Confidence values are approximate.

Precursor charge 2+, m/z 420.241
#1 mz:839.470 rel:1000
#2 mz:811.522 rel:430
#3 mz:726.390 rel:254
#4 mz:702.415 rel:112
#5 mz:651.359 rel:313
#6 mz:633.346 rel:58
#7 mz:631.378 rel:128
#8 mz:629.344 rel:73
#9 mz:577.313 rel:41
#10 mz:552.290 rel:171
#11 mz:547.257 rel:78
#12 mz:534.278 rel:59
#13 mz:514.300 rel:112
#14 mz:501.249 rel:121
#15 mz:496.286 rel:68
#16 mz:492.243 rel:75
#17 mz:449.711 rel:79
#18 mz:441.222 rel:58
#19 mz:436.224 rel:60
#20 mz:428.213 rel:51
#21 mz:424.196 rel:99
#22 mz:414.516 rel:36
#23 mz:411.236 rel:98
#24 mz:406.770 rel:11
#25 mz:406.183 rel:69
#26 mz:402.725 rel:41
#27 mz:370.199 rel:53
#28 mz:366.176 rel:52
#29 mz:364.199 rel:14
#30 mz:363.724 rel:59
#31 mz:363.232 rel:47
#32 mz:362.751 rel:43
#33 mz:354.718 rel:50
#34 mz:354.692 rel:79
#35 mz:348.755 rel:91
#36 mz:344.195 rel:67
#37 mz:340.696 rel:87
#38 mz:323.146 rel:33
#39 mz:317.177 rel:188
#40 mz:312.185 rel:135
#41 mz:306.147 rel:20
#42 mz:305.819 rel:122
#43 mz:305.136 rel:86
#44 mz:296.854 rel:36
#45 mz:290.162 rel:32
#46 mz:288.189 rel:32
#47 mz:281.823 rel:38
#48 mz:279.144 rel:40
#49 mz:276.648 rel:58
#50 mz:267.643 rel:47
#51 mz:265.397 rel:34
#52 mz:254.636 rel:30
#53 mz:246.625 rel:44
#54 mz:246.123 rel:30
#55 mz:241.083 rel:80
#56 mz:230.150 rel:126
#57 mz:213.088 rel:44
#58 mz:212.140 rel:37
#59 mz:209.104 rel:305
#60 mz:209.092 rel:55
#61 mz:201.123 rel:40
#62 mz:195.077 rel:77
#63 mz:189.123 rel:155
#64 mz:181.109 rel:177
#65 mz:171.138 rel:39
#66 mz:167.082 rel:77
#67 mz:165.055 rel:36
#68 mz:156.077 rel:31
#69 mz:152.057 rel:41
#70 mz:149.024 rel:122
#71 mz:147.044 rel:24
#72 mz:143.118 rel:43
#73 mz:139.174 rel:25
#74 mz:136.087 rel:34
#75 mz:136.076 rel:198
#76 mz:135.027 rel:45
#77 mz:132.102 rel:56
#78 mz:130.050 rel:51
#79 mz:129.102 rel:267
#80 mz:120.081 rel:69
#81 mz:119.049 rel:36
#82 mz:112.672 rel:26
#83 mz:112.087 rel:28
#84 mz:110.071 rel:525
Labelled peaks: y1 at 132.10 | y2 at 189.12 | y3 at 288.19 | y6 at 631.38 | y7 at 702.42 | b2 at 209.10 | b3 at 323.15 | b4 at 424.20 | b5 at 552.29 | b5++ at 276.65 | b6 at 651.36 | b7++ at 354.69 | b3-H2O at 305.14 | b4-H2O at 406.18 | b5-H2O at 534.28 | b5-H2O++ at 267.64 | b6-H2O at 633.35 | b6-H2O++ at 317.18 | a2 at 181.11 | prec-H2O++ at 411.24 | prec at 839.47 | internal NTK at 344.20 | immonium H at 110.07
What it could be:
#1 HANTKVGL	0.99
Modifications: none
Elemental formula: C36H62N12O11
Calculated monoisotopic mass: 838.4661 Da
Share of listed intensity explained: 48%
Bonds covered: 7 of 7
Taxon: Homo sapiens
Observed mass: 838.467 Da
Order not fixed by the main ion series: none

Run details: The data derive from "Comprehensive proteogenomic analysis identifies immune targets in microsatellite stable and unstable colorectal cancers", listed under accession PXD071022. Derived from Homo sapiens. Experimental condition: material: primary tumor tissue (colon); clinical group: colorectal signet ring cell carcinoma; extract: HLA class I peptides (W6/32 immunoprecipitation). Note that the peptides were measured with no protease digestion. The measurements were made on Orbitrap Ascend.